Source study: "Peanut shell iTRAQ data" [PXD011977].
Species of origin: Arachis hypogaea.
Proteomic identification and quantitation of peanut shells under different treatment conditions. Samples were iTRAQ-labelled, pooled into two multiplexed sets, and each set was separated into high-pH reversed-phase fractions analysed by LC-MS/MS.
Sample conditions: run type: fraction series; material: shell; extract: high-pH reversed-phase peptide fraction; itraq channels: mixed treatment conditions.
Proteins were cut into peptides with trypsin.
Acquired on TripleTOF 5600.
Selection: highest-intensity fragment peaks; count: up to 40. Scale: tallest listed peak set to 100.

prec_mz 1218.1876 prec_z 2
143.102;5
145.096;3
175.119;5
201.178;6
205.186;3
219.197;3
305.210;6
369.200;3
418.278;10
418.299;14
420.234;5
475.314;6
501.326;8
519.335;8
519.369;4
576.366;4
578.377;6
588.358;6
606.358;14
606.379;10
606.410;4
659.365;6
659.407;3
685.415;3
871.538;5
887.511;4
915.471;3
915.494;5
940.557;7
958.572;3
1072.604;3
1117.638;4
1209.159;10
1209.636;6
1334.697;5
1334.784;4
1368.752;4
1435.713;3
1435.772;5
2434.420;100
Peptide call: (itraq8)-LTSPPSLTGTSMSLVSVVQAR
Match confidence: 90%
Formula: C98[13C]7H183N28[15N]O34S | Error: +8.1 ppm | Bonds covered: 9 of 20 | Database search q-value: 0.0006 | Source protein: Dolichyl-diphosphooligosaccharide--protein glycosyltransferase 48 kDa subunit (Ahy_B03g068147, A0A445A8R7) | Location: 214-234 | Neutral mass: 2434.361 Da | Residues whose order the peaks leave open: P4-S6, G9-M12, L14-A20
Fragment annotation: 418.299 (b1); 606.379 (b3); 1209.159 (precursor-H2O++); 501.326 (b2-H2O); 519.335 (b2); 940.557 (y9-H2O); 578.377 (a3); 588.358 (b3-H2O); 915.494 (y18++); 175.119 (y1); 1334.697 (y13); 871.538 (y8); 1435.772 (y14); 887.511 (b6); 685.415 (b4-H2O); 958.572 (y9)